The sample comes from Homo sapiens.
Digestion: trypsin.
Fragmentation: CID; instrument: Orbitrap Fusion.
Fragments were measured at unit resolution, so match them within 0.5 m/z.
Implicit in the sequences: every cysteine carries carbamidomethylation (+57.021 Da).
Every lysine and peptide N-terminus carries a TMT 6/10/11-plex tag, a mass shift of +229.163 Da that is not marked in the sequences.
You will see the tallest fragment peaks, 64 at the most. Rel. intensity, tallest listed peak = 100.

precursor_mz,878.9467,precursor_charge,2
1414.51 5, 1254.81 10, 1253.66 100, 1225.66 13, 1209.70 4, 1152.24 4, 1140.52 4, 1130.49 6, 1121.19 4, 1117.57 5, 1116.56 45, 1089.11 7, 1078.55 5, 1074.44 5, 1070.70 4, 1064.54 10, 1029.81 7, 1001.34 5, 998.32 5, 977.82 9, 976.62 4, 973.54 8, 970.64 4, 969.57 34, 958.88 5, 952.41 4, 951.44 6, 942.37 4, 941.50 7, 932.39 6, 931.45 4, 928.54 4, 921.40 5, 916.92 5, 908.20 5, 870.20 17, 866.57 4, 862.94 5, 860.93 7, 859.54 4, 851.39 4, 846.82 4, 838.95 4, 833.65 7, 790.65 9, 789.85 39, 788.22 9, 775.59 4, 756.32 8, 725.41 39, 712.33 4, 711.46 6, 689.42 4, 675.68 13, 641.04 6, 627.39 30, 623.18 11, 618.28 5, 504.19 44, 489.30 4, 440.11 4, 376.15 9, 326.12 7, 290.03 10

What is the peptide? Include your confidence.
LANVENVFHPVEC
Posterior probability: 99%
Not ruled out: none close

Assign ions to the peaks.
504.19 = y4+; 788.22 = y6+; 1001.34 = y8+; 1130.49 = y9+; 1414.51 = y12+; 627.39 = b4+; 756.32 = b5+; 969.57 = b7+; 1116.56 = b8+; 1253.66 = b9+; 725.41 = b11++; 789.85 = b12++; 290.03 = y2-H2O+; 623.18 = y5-H2O+; 951.44 = b7-H2O+; 941.50 = a7+; 1225.66 = a9+; 870.20 = precursor-H2O++; 970.64 = b7+ isotope; 1117.57 = b8+ isotope; 1254.81 = b9+ isotope

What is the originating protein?
Dystrobrevin alpha (DTNA, Q9Y4J8), residues 231 to 243.

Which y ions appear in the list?
y4, y6, y8, y9 and y12.